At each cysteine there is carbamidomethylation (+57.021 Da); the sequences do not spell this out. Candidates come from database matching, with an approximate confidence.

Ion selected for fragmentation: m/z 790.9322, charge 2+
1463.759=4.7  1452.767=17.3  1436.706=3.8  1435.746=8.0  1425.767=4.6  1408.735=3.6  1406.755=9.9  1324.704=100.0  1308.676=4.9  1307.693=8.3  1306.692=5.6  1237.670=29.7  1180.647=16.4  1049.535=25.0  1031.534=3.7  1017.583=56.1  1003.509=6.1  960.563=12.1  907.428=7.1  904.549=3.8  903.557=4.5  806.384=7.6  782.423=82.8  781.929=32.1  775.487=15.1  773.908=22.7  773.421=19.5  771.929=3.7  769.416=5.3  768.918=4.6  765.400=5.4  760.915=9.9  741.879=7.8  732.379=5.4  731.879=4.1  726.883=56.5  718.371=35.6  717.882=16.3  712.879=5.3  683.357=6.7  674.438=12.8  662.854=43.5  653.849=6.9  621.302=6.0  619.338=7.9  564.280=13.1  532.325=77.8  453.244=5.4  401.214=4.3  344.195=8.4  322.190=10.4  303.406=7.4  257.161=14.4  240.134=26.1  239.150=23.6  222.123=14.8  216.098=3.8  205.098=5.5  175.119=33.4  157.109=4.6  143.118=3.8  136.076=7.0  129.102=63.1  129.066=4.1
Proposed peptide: KQSGYGGQTK(me)PIFR
Confidence in the match: 0.90
Runners-up: none in contention
Mods: methylation on K10; Chemical formula: C71H113N21O20; Monoisotopic mass: 1579.8471 Da; Bond coverage: 12 of 13; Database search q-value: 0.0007; Measured neutral mass: 1579.850 Da
Peak annotations: 136.08 (Y immonium) | 157.11 (y1-H2O+) | 175.12 (y1+) | 216.10 (int(QS)) | 239.15 (b2-H2O+) | 240.13 (b2-NH3+) | 257.16 (b2+) | 322.19 (y2+) | 344.20 (b3+) | 401.21 (b4+) | 532.33 (y4+) | 564.28 (b5+) | 619.34 (y11++) | 621.30 (b6+) | 653.85 (y12-H2O++) | 662.85 (y12++) | 674.44 (y5+) | 717.88 (y13-H2O++) | 718.37 (y13-NH3++) | 726.88 (y13++) | 775.49 (y6+) | 781.93 (parent-H2O++) | 782.42 (parent-NH3++) | 806.38 (b8+) | 903.56 (y7+) | 907.43 (b9+) | 960.56 (y8+) | 1017.58 (y9+) | 1031.53 (b10-H2O+) | 1049.54 (b10+) | 1180.65 (y10+) | 1237.67 (y11+) | 1306.69 (y12-H2O+) | 1307.69 (y12-NH3+) | 1324.70 (y12+) | 1406.76 (b13+) | 1435.75 (y13-NH3+) | 1452.77 (y13+)

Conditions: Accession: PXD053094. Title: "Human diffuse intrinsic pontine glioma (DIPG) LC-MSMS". The sample material stems from Homo sapiens. Sample conditions: material: anti-Flag immunoprecipitate from whole-cell lysate; extract: Flag affinity pull-down, SDS-PAGE gel bands. Protease: trypsin. Run on Q Exactive HF, fragmented with HCD.